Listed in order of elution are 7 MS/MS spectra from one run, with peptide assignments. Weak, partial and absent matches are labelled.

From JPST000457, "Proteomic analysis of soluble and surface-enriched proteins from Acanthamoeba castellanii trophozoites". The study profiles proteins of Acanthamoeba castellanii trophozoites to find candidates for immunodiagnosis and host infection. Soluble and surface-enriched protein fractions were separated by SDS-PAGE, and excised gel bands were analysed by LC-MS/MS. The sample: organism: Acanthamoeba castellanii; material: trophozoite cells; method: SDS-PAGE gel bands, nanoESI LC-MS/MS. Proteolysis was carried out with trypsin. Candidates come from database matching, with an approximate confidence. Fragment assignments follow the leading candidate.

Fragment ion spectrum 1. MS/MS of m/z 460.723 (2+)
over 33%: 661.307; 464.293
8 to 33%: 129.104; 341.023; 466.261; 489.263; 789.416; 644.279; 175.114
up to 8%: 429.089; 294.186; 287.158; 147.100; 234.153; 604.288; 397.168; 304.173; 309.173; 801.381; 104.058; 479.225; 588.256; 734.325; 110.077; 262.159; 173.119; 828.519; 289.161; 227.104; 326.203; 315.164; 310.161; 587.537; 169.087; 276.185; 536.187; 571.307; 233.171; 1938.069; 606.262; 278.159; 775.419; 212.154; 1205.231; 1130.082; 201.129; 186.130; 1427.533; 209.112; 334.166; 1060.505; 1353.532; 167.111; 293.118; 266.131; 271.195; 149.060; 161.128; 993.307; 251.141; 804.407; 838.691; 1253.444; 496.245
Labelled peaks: 661.307 -> y5+, 489.263 -> y3+, 789.416 -> y6+, 644.279 -> y5-NH3+, 604.288 -> y4+
Ranking:
1. MKGDYHR(me) - 85%
Elemental formula: C39H61N13O11S | Bond coverage: 4 of 6

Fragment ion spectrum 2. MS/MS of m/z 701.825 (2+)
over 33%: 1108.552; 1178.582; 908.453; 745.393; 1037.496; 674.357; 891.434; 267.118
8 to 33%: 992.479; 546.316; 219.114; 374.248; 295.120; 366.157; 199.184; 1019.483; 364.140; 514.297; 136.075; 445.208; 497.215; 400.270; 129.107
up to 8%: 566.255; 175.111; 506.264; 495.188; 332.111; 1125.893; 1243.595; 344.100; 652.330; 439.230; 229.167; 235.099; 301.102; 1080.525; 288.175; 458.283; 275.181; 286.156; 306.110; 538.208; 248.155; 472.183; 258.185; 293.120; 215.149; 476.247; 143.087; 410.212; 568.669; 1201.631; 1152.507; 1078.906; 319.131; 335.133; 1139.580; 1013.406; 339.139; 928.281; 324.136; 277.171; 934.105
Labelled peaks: 908.453 -> y8+, 745.393 -> y7+, 1037.496 -> y9+, 674.357 -> y6+, 891.434 -> y8-NH3+, 267.118 -> a2+, 374.248 -> y3+, 1019.483 -> y9-H2O+, 136.075 -> immonium Y, 495.188 -> b4+
Ranking:
1. YMAEYAQGDGR(me)K - 85%
Elemental formula: C60H91N17O20S | Bond coverage: 5 of 11

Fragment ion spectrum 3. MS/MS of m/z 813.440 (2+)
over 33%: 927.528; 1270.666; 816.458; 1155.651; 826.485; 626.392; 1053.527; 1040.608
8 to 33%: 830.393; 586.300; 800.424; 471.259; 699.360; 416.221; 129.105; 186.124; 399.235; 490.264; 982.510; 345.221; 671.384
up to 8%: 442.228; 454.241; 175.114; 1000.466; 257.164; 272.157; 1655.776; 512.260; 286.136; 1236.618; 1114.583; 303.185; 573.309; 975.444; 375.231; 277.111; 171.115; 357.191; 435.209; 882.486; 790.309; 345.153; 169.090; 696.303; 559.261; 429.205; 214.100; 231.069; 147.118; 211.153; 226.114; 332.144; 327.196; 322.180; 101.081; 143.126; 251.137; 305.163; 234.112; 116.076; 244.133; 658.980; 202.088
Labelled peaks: 927.528 -> y8+, 1270.666 -> y11+, 1155.651 -> y10+, 826.485 -> y7+, 626.392 -> y5+, 1040.608 -> y9+, 800.424 -> b8+, 471.259 -> b5+, 699.360 -> b7+, 186.124 -> int GK, 399.235 -> y3-NH3+, 257.164 -> int AGK, 171.115 -> b2+
Ranking:
1. VAGKDDITGE(me)PLIQR - 90%
Elemental formula: C70H120N20O24 | Bond coverage: 7 of 14

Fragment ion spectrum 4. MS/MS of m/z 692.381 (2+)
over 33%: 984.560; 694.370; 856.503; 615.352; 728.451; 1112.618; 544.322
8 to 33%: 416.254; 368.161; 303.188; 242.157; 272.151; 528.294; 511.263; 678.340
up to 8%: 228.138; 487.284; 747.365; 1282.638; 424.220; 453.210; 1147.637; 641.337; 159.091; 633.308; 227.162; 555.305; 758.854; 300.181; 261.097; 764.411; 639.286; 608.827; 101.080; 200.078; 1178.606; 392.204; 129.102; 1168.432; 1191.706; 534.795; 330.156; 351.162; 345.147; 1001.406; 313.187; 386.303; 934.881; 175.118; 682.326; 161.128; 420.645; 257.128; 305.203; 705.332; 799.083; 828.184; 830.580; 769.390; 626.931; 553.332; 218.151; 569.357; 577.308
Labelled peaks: 984.560 -> y10+, 856.503 -> y9+, 615.352 -> y7+, 728.451 -> y8+, 1112.618 -> y11+, 544.322 -> y6+, 1178.606 -> b13-NH3+, 313.187 -> int ALQ
Ranking:
1. SALQQQIAGAIGGR(me) - 60%

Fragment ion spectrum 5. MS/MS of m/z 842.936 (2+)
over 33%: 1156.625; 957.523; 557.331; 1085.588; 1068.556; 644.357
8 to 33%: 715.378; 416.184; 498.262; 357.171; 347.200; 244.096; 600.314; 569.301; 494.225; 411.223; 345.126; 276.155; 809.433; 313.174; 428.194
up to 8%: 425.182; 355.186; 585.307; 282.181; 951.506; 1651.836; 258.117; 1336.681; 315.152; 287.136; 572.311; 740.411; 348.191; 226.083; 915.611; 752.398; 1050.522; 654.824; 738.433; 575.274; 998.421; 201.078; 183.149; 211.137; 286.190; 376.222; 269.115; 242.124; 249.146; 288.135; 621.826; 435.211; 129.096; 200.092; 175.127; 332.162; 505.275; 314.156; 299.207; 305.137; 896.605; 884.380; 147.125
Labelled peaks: -
Ranking: no confident match

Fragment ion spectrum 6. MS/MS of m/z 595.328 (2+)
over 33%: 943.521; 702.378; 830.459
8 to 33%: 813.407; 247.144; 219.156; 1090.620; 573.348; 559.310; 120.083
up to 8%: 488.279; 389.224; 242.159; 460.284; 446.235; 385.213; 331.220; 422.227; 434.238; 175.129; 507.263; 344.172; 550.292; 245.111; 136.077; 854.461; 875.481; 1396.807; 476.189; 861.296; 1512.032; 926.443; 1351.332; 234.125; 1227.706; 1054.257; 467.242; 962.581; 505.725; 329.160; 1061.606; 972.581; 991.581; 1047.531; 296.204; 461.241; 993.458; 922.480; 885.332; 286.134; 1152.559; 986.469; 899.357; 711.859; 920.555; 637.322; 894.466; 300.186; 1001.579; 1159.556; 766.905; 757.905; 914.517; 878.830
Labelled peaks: 943.521 -> y8+, 702.378 -> y6+, 813.407 -> y7-NH3+, 247.144 -> b2+, 559.310 -> y5+, 120.083 -> immonium F, 488.279 -> b4+, 446.235 -> y4+
Ranking:
1. VFLQE(me)LEAAR - 40%

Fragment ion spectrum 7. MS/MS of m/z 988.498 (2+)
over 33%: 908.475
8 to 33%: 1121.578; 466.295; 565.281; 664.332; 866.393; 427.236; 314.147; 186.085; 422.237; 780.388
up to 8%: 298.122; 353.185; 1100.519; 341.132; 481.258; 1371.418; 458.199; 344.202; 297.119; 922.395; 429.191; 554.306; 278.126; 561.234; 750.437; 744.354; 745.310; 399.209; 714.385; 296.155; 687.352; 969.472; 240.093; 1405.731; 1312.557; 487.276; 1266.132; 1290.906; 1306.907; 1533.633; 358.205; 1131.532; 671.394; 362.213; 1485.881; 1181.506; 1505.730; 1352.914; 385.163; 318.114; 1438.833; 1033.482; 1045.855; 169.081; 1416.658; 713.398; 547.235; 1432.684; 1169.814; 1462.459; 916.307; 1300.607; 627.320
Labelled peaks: 908.475 -> y8+, 1121.578 -> y10+, 565.281 -> y5+, 427.236 -> b4+, 314.147 -> b3+, 186.085 -> b2+, 297.119 -> b3-NH3+, 969.472 -> b9+
Ranking:
1. GQQLADELNVPFVE(me)TSSK - 35%